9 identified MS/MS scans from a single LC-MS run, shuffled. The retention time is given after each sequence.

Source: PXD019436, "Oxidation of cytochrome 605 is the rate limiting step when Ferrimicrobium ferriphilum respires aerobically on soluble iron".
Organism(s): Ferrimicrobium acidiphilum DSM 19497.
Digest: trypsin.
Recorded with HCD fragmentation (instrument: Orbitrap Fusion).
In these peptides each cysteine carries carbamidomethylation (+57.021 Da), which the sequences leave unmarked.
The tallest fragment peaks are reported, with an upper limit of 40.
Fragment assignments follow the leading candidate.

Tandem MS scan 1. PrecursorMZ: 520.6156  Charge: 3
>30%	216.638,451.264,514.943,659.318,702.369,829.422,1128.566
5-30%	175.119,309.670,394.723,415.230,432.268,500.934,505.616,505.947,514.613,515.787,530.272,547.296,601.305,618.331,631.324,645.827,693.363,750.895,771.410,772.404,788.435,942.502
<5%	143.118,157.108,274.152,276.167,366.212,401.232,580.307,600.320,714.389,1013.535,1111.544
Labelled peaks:
ion	m/z
y1-H2O	157.108
y1	175.119
y3++	216.638
y4++	274.152
y5++	309.670
y6++	366.212
y7++	394.723
b3	401.232
y3	432.268
y8++	451.264
precursor-H2O+++	514.613
precursor-NH3+++	514.943
y9++	515.787
b4	530.272
y4	547.296
y10++	580.307
y5-H2O	600.320
y5-NH3	601.305
y5	618.331
a5	631.324
y11++	645.827
b5	659.318
b12++	693.363
y12++	702.369
y6-NH3	714.389
y7-NH3	771.410
b6	772.404
y7	788.435
b7	829.422
b8	942.502
b9	1013.535
b10-NH3	1111.544
b10	1128.566
Call: RIMEEIGIADTRR
Match probability: 99%
Elution time: 24.5 minutes

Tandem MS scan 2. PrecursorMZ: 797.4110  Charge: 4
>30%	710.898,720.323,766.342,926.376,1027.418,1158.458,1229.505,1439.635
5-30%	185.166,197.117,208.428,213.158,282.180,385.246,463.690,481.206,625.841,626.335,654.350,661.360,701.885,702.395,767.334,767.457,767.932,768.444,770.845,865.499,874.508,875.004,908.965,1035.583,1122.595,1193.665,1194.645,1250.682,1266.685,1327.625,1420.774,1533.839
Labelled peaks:
ion	m/z
a2	185.166
b2	213.158
b3-H2O	282.180
int. GLLT	385.246
y8++	463.690
y4	481.206
b13++	625.841
b15-H2O++	701.885
b15++	710.898
y13++	720.323
y7	766.342
y14++	770.845
b18-H2O++	865.499
b18++	874.508
b18++ 13C	875.004
y8	926.376
y9	1027.418
b10	1035.583
b11	1122.595
y10	1158.458
b12	1193.665
y11	1229.505
b13	1250.682
b15	1420.774
y13	1439.635
b16	1533.839
Call: VLSSLLVHDASAGLGLLTPIAMTCPSTSSCK
Match probability: 99%
Elution time: 44.3 minutes

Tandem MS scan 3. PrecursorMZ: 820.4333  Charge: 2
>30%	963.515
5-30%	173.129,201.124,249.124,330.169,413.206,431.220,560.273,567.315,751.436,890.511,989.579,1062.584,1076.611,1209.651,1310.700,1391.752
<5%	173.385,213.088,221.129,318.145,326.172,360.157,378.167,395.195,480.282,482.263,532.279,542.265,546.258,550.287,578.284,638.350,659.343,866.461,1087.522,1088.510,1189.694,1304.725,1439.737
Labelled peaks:
ion	m/z
a2	173.129
b2	201.124
int. PD	213.088
int. TF-CO	221.129
int. TF	249.124
int. PDL	326.172
b3	330.169
int. ETF-H2O	360.157
int. ETF	378.167
b4-H2O	413.206
y4	480.282
y9++	482.263
y5-NH3	550.287
b5-H2O	560.273
y5	567.315
b5	578.284
y6	638.350
b6-H2O	659.343
y7	751.436
y8	866.461
y9	963.515
y10	1062.584
y11	1209.651
y12	1310.700
y13	1439.737
Call: SLETFVPDLASLGYK
Match probability: 99%
Elution time: 46.7 minutes

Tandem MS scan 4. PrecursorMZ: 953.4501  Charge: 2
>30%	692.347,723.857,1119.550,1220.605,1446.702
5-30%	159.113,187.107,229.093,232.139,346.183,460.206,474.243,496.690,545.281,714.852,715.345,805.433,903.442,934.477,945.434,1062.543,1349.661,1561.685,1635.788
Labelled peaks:
ion	m/z
a2	159.113
b2	187.107
y2	232.139
y3	346.183
b5	460.206
y4	474.243
y5	545.281
y6	692.347
y13-H2O++	714.852
y13-NH3++	715.345
y13++	723.857
y7	805.433
y8	934.477
y9	1062.543
y10	1119.550
y11	1220.605
y12	1349.661
y13	1446.702
Call: SVGTDPETGQEIFAQNGR
Match probability: 99%
Elution time: 29.0 minutes

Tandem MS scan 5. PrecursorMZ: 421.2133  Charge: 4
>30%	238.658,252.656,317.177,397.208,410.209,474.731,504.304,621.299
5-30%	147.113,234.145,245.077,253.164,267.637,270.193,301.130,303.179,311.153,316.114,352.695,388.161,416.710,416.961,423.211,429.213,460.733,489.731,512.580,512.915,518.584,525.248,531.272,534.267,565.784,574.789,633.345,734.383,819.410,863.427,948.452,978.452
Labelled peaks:
ion	m/z
y1	147.113
y2	234.145
int. DE	245.077
b4++	252.656
b2-NH3	253.164
y4++	267.637
b2	270.193
int. HY	301.130
y5++	311.153
int. EAD	316.114
b5++	317.177
b6++	352.695
int. SHY	388.161
y3	397.208
b7++	410.209
precursor-H2O++++	416.710
precursor-NH3++++	416.961
y7-H2O++	423.211
b11+++	429.213
b8++	474.731
y8++	489.731
b4	504.304
b13+++	512.580
b13+++ 13C	512.915
y9++	525.248
b9++	531.272
y4	534.267
b10-H2O++	565.784
b10++	574.789
y5	621.299
b5	633.345
y6	734.383
b7	819.410
y7	863.427
b8	948.452
y8	978.452
Call: LRPHEADELSHYSK
Match probability: 99%
Elution time: 20.2 minutes

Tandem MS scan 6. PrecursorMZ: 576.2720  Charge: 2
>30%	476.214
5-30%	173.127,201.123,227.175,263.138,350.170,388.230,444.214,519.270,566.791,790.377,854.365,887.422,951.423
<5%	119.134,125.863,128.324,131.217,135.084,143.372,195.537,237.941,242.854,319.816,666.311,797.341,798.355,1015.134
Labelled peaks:
ion	m/z
a2	173.127
b2	201.123
y4	388.230
y9-CH4SO++	444.214
y9++	476.214
y5	519.270
y6	666.311
y7	797.341
y8	854.365
y9-CH4SO	887.422
y9	951.423
Call: SLPGMM[+15.9949]MAAAR
Match probability: 95%
Elution time: 46.2 minutes

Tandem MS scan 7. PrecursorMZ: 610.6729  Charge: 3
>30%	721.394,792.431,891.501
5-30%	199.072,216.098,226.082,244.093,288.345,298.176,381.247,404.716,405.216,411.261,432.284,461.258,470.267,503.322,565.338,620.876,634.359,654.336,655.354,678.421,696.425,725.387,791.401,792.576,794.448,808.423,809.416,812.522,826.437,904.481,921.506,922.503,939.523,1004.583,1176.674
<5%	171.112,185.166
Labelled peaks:
ion	m/z
int. VA	171.112
a2	216.098
b2-H2O	226.082
b2	244.093
int. PSL	298.176
int. PSLI	411.261
y4	432.284
y5	503.322
y6	634.359
y7	721.394
b7	725.387
y8	792.431
b8-H2O	808.423
b8-NH3	809.416
b8	826.437
y9	891.501
b9-H2O	921.506
b9-NH3	922.503
b9	939.523
y10	1004.583
y12	1176.674
Call: NEPSLIATLVASMATALK
Match probability: 99%
Elution time: 55.3 minutes

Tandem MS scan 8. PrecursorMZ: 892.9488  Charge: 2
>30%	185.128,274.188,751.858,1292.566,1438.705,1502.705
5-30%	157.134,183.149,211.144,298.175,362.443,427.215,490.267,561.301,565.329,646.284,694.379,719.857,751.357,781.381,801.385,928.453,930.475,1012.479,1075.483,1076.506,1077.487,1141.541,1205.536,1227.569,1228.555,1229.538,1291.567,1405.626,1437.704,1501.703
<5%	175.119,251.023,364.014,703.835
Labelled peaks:
ion	m/z
a2	157.134
y1	175.119
b2	185.128
y2	274.188
int. PLS	298.175
y4	490.267
y5	561.301
y11++	646.284
y13++	751.357
y7	781.381
y8	928.453
y9	1075.483
y11-CH4SO	1227.569
y11	1291.567
y13-CH4SO	1437.704
y13	1501.703
Call: ALVPLSEM[+15.9949]FGYATDVR
Match probability: 99%
Elution time: 39.3 minutes

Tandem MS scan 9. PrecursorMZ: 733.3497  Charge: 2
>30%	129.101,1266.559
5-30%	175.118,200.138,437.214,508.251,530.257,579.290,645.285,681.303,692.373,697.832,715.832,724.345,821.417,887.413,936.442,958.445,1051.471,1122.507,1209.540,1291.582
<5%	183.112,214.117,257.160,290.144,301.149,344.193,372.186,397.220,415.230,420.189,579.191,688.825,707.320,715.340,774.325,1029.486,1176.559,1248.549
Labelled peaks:
ion	m/z
y1	175.118
b2-NH3	183.112
b2	200.138
b3	257.160
y2	290.144
b4	344.193
b5-H2O	397.220
b5	415.230
y3-NH3	420.189
y3	437.214
y4	508.251
b6	530.257
y5	579.290
b7	645.285
y13-H2O++	688.825
y6	692.373
y13++	697.832
precursor-H2O++	724.345
b8	774.325
y7	821.417
b9	887.413
y8	936.442
b10	958.445
b11	1029.486
y9	1051.471
y10	1122.507
b12	1176.559
y11	1209.540
y12-H2O	1248.549
y12	1266.559
b13	1291.582
Call: AKGSADDELAAFDR
Match probability: 99%
Elution time: 30.4 minutes